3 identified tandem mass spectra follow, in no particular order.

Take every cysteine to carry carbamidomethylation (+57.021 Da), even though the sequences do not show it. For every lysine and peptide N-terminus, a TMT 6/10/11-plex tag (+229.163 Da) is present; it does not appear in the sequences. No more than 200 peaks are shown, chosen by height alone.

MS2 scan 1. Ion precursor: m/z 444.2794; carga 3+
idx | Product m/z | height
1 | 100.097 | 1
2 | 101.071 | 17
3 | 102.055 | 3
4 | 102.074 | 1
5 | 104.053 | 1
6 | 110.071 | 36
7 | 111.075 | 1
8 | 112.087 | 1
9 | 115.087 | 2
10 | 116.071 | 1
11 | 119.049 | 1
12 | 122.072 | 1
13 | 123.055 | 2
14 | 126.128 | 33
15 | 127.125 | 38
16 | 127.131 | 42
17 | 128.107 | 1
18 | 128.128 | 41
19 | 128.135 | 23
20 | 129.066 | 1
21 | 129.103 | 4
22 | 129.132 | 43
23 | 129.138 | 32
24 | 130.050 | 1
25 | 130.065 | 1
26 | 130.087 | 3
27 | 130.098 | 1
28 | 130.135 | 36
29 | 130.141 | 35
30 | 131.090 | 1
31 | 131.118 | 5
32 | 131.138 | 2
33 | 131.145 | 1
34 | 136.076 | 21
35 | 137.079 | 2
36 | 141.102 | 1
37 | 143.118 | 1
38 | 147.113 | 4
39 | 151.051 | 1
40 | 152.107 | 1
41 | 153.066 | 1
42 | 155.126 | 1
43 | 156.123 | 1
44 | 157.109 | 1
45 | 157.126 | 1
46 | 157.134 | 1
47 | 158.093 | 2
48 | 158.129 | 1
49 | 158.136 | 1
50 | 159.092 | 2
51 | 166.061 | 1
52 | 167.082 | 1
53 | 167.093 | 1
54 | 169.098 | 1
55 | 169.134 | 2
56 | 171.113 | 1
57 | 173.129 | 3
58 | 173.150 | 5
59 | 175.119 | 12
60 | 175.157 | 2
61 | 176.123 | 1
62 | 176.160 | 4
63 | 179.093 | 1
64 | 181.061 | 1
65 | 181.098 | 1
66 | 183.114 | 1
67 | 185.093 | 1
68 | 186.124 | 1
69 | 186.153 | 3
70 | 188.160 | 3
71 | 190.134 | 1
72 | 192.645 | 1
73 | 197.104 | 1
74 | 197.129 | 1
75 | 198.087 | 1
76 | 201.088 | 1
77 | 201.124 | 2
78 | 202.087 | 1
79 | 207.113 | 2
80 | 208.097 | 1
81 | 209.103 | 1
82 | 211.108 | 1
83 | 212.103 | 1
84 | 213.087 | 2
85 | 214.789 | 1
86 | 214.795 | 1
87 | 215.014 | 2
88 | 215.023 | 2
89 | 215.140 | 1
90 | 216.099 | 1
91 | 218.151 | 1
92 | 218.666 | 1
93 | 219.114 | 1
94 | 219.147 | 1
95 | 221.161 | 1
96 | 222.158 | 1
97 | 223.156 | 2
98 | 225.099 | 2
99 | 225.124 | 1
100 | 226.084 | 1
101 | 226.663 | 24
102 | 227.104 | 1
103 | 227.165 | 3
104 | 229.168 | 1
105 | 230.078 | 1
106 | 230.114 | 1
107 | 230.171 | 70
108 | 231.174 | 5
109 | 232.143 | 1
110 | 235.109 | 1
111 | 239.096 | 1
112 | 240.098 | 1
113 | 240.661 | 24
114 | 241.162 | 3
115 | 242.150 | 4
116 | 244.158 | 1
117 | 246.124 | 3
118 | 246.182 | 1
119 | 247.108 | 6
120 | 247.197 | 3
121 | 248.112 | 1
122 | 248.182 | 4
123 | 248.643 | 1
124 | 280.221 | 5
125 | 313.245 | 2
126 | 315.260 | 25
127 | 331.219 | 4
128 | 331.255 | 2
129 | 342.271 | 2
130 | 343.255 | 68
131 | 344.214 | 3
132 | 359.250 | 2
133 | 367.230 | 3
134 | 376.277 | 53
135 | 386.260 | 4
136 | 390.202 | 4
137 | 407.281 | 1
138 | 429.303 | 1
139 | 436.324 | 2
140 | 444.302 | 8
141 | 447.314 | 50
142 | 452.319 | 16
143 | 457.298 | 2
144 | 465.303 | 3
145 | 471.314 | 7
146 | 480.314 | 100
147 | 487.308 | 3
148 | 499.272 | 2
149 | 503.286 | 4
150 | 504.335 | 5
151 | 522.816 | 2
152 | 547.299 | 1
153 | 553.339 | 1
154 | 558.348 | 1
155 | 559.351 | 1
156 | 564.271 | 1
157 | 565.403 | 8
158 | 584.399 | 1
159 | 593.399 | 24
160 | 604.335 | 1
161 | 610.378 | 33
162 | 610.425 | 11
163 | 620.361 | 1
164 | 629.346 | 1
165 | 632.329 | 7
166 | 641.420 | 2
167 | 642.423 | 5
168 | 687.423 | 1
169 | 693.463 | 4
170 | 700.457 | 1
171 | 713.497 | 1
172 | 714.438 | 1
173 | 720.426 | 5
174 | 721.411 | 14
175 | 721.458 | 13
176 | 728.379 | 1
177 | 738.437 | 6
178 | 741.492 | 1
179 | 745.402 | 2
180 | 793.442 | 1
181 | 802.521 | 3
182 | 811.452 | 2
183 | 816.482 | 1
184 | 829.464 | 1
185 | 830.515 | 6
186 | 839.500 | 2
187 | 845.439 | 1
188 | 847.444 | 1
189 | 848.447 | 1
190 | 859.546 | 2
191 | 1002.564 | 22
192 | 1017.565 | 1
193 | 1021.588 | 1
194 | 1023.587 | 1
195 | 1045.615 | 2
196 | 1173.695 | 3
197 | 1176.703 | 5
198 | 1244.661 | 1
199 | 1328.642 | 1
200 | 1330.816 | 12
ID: IHLQYAK (confidence 99%)
Species: Homo sapiens
Order taken from the database: none
Explained peaks: 101.071: imm(Q), 102.074: imm(Q) 13C, 110.071: imm(H), 111.075: imm(H) 13C, 126.128: tag reporter, 127.125: tag reporter, 127.131: tag reporter, 128.128: tag reporter, 128.135: tag reporter, 129.132: tag reporter, 129.138: tag reporter, 130.135: tag reporter, 130.141: tag reporter, 131.138: tag reporter, 131.145: tag reporter, 136.076: imm(Y), 137.079: imm(Y) 13C, 207.113: int YA-CO, 230.171: cleaved tag, 231.174: cleaved tag 13C, 235.109: int YA, 240.661: b2++, 241.162: b2++ 13C, 242.150: int LQ, 315.260: a1, 343.255: b1, 359.250: y1-NH3, 376.277: y1, 429.303: y2-H2O, 447.314: y2, 452.319: a2, 480.314: b2, 565.403: a3, 593.399: b3, 610.378: y3, 693.463: a4, 720.426: y4-H2O, 721.411: y4-NH3, 721.458: b4, 738.437: y4

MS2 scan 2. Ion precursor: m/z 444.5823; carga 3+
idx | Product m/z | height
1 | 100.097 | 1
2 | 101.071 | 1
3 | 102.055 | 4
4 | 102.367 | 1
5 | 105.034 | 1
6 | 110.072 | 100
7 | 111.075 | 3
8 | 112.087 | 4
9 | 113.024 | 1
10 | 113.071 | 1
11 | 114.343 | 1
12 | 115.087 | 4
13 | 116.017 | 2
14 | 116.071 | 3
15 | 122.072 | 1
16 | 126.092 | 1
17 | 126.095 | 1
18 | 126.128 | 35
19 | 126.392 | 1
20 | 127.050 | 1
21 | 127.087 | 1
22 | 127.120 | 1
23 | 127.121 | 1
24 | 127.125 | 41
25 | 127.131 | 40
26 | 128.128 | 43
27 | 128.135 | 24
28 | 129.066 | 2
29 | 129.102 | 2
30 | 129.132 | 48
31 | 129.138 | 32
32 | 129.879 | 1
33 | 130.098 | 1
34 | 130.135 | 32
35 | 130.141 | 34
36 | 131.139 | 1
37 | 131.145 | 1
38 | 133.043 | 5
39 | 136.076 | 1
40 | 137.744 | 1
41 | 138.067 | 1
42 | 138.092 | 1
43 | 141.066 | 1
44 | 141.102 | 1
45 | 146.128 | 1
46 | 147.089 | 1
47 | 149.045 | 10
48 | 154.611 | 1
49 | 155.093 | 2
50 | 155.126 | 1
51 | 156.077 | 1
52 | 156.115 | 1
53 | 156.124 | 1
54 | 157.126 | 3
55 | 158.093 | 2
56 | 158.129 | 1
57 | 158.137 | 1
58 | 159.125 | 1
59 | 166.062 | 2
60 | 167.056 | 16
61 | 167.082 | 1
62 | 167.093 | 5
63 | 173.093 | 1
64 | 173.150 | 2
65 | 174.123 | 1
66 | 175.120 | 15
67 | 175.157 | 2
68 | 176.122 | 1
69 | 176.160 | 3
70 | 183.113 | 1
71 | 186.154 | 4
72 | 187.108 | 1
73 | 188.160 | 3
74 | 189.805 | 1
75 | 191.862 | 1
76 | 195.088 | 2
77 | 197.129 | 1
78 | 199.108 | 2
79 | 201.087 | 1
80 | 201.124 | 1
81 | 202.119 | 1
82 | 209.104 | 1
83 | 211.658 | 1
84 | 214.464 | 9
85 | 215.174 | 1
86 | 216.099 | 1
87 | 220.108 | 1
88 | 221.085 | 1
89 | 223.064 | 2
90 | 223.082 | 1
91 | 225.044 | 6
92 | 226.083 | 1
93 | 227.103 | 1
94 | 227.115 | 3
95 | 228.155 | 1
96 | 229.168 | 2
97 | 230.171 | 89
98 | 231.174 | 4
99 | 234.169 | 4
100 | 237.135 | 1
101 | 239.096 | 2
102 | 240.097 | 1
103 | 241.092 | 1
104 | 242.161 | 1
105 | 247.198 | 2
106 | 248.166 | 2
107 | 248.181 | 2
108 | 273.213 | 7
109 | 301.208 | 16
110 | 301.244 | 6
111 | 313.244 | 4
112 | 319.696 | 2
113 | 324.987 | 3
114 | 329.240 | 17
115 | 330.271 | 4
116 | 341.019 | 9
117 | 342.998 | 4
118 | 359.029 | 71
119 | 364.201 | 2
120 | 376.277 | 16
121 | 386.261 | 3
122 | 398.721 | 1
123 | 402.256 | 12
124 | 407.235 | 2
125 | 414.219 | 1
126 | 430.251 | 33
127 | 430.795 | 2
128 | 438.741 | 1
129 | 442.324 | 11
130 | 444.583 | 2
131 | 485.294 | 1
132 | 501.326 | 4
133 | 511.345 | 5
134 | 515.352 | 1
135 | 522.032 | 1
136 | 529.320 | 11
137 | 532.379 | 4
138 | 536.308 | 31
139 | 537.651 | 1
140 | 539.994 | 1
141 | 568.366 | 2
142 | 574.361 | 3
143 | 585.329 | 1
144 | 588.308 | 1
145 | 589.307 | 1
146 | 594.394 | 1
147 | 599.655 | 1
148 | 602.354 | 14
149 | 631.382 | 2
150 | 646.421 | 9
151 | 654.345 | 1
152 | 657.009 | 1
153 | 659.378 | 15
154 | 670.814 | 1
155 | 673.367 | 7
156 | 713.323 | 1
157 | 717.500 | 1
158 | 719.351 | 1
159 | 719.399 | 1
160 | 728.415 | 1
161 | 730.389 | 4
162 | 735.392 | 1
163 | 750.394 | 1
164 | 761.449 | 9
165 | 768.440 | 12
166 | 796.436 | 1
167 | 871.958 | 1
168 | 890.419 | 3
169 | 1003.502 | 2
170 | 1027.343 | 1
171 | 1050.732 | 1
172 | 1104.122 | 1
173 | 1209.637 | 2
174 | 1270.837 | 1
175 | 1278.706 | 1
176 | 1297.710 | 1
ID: VICGHCK (confidence 99%)
Species: Homo sapiens
Order taken from the database: none
Explained peaks: 110.072: imm(H), 111.075: imm(H) 13C, 126.128: tag reporter, 127.120: tag reporter, 127.121: tag reporter, 127.125: tag reporter, 127.131: tag reporter, 128.128: tag reporter, 128.135: tag reporter, 129.132: tag reporter, 129.138: tag reporter, 130.135: tag reporter, 130.141: tag reporter, 131.139: tag reporter, 131.145: tag reporter, 133.043: imm(C(cam)), 230.171: cleaved tag, 231.174: cleaved tag 13C, 301.244: a1, 329.240: b1, 376.277: y1, 398.721: b5++, 442.324: b2, 444.583: precursor+++, 536.308: y2, 574.361: a3, 602.354: b3, 631.382: a4, 659.378: b4, 673.367: y3, 730.389: y4, 768.440: a5, 796.436: b5, 890.419: y5, 1003.502: y6

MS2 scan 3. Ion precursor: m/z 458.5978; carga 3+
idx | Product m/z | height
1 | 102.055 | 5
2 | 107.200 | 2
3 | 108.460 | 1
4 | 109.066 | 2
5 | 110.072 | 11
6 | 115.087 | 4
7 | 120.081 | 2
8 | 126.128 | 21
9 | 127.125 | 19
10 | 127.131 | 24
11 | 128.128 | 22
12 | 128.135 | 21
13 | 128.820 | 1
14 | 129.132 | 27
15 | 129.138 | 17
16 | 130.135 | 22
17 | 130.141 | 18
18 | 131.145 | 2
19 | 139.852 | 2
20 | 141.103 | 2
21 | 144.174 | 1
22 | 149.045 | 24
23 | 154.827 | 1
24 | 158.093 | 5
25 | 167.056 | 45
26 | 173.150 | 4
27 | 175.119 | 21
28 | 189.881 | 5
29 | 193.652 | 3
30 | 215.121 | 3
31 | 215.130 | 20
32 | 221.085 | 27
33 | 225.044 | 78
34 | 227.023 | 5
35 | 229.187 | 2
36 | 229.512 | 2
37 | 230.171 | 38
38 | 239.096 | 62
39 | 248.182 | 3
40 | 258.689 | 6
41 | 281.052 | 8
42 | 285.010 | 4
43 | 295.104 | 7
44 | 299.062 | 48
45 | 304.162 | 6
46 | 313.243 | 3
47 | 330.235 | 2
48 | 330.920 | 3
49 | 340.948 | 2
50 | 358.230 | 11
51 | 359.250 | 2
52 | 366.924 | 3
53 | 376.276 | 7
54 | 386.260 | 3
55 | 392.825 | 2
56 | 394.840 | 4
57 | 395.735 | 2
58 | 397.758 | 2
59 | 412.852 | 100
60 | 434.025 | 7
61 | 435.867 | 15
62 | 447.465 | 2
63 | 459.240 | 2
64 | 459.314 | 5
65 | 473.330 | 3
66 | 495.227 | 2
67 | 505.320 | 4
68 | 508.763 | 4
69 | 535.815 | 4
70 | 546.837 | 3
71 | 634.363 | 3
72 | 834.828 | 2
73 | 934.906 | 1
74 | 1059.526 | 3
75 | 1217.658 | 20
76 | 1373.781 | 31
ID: QPEREEK (confidence 90%)
Order taken from the database: P2-E3
Explained peaks: 102.055: imm(E), 126.128: tag reporter, 127.125: tag reporter, 127.131: tag reporter, 128.128: tag reporter, 128.135: tag reporter, 129.132: tag reporter, 129.138: tag reporter, 130.135: tag reporter, 130.141: tag reporter, 131.145: tag reporter, 230.171: cleaved tag, 330.235: a1, 358.230: b1, 359.250: y1-NH3, 376.276: y1, 395.735: y4++, 505.320: y2, 634.363: y3, 1373.781: precursor

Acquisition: Organism(s): Homo sapiens. The proteins had been digested by trypsin. Instrument: Q Exactive HF-X. Multiply charged fragments may be listed at their singly charged m/z, since the data were charge-deconvoluted.